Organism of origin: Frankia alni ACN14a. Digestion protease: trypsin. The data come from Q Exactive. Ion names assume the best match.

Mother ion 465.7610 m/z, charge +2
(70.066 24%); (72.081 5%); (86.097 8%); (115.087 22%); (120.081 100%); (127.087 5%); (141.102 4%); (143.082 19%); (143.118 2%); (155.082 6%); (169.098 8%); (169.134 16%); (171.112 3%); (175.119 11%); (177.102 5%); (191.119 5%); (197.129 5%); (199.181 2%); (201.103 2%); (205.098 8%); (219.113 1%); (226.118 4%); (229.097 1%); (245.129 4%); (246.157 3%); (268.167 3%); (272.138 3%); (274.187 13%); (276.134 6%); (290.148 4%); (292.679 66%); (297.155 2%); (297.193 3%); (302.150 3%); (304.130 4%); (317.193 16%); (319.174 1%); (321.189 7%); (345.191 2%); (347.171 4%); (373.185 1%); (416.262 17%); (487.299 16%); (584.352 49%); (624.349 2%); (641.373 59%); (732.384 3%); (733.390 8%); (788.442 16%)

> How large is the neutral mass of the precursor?
Neutral mass = 2 × (m/z − 1.00728) = 929.507 Da.

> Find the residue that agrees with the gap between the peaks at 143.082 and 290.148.
The two peaks differ by 147.066; this matches phenylalanine (F), residue mass 147.068.

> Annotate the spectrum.
70.066 [imm(P)], 72.081 [imm(V)], 115.087 [a2], 120.081 [imm(F)], 127.087 [int(GP-CO)], 141.102 [int(PA-CO)], 143.082 [b2], 143.118 [int(AV-CO)], 155.082 [int(GP)], 169.098 [int(PA)], 171.112 [int(AV)], 175.119 [y1], 177.102 [int(FG-CO)], 191.119 [int(AF-CO)], 205.098 [int(FG)], 219.113 [int(AF)], 226.118 [int(GPA)], 246.157 [y2], 268.167 [int(PAV)], 272.138 [b3-H2O], 276.134 [int(AFG)], 290.148 [b3], 292.679 [y6 2+], 302.150 [int(FGP)], 317.193 [y3], 319.174 [a4], 321.189 [y7 2+], 347.171 [b4], 373.185 [int(AFGP)], 416.262 [y4], 487.299 [y5], 584.352 [y6], 624.349 [y7-NH3], 641.373 [y7], 788.442 [y8]

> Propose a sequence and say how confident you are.
AAFGPAVAAR - 99%